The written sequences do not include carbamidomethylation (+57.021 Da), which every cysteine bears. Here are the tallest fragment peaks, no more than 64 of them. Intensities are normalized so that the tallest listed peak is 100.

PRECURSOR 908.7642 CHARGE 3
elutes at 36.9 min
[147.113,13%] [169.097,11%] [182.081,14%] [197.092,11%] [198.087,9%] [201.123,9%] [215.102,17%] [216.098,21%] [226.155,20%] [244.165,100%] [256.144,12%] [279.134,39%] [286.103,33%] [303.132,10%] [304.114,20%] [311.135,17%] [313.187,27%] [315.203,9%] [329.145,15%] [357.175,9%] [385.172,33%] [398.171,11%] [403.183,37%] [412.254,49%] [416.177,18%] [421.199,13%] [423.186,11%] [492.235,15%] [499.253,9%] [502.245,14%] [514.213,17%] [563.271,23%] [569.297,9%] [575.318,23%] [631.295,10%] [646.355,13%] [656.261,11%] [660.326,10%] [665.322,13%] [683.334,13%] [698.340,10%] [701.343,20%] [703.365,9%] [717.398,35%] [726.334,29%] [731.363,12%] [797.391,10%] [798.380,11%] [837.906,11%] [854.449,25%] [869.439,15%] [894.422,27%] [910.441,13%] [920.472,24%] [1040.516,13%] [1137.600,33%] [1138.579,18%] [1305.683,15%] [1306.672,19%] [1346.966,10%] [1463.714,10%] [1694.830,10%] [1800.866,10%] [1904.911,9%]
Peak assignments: [(147.113, "y1"), (244.165, "y2"), (315.203, "y3"), (412.254, "y4"), (575.318, "y5"), (646.355, "y6"), (717.398, "y7"), (854.449, "y8"), (1040.516, "y9"), (569.297, "y10^2"), (1305.683, "y12"), (215.102, "b2"), (329.145, "b3"), (416.177, "b4"), (226.155, "y2-H2O"), (197.092, "b2-H2O"), (311.135, "b3-H2O"), (398.171, "b4-H2O"), (286.103, "internal STD-H2O"), (303.132, "internal TNS"), (304.114, "internal STD"), (313.187, "internal PSK"), (385.172, "internal EGTP"), (421.199, "internal PWH"), (492.235, "internal APWH"), (563.271, "internal PWHAA"), (660.326, "internal PAPWHA"), (726.334, "internal PWHAAY")]
Top candidate: (ac)-ATNSSTDPSKTEGTPAPWHAAYPAPK
Estimated probability: 99%
Modified residues: acetylation on the N-terminus | Formula: C120H178N32O41 | Theoretical neutral mass: 2723.2827 Da | Explained intensity: 54% | Cleavages seen: 14 of 25 | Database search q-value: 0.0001 | Source protein: Arsenical-resistance protein 2 (MMYC01_205954, A0A175W217) | Organism: Madurella mycetomatis | Neutral mass: 2723.271 Da

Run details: The biological source of the sample is Madurella mycetomatis. Sample conditions: strain: MM55; material: mycelia; treatment: iron limitation; time: 7 days; medium: iron-deplete yeast nitrogen base with glucose and glutamine, pH 6.5; extract: SDS lysate, FASP tryptic digest. The protein sample was treated with trypsin for digestion. Peptides were fragmented with HCD and the spectra were recorded on Q Exactive.